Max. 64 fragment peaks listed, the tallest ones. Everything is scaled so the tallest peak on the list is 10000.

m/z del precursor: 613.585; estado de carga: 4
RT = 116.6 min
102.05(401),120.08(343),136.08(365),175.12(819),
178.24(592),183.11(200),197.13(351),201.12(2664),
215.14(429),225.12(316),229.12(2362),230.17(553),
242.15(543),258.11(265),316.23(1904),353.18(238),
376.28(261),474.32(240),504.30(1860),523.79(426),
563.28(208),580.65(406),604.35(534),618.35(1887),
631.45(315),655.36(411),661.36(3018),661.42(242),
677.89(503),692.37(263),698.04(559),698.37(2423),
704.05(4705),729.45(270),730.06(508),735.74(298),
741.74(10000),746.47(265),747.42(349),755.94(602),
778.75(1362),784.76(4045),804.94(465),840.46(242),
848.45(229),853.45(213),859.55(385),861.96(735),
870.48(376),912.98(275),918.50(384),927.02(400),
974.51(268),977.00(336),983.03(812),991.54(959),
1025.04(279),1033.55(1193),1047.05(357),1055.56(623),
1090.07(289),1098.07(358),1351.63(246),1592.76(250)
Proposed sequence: VELQELNDRFANYIDK(tmt)VR
Conf.: very strong, 99%
Modifications: a TMT 6/10/11-plex tag on K16; Theoretical neutral mass: 2450.3121 Da; Cleavages seen: 13 of 17; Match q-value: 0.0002; Source protein: Vimentin (VIM, A0ABI7YXG4); Protein positions: 105-122; Precursor neutral mass: 2450.311 Da; Residues the ladder does not order: N7-D8, A11-Y13, K16-V17
Assigned peaks: 102.05 -> immonium E, 120.08 -> immonium F, 136.08 -> immonium Y, 175.12 -> y1, 201.12 -> a2, 229.12 -> b2, 230.17 -> tag ion, 242.15 -> int LQ, 258.11 -> int QE, 316.23 -> y3²⁺, 504.30 -> y10³⁺, 580.65 -> y12³⁺, 604.35 -> y8²⁺, 618.35 -> y13³⁺, 631.45 -> y3, 661.36 -> y14³⁺, 677.89 -> y9²⁺, 704.05 -> y15³⁺, 729.45 -> y4-NH3, 741.74 -> y16³⁺, 746.47 -> y4, 747.42 -> y10-NH3²⁺, 755.94 -> y10²⁺, 784.76 -> y17³⁺, 804.94 -> y11-NH3²⁺, 859.55 -> y5, 861.96 -> y12-NH3²⁺, 870.48 -> y12²⁺, 918.50 -> y13-NH3²⁺, 927.02 -> y13²⁺, 983.03 -> y14-NH3²⁺, 991.54 -> y14²⁺, 1047.05 -> y15-NH3²⁺, 1055.56 -> y15²⁺, 1592.76 -> b13

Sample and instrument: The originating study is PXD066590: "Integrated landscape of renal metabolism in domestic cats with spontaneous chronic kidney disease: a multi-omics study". organism=Felis catus. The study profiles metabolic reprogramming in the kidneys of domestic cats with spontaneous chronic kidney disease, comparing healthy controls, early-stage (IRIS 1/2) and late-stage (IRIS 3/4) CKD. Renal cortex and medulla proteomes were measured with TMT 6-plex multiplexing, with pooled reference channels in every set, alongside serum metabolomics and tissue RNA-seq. The enzyme used for digestion was trypsin. Instrument | Orbitrap Fusion Lumos.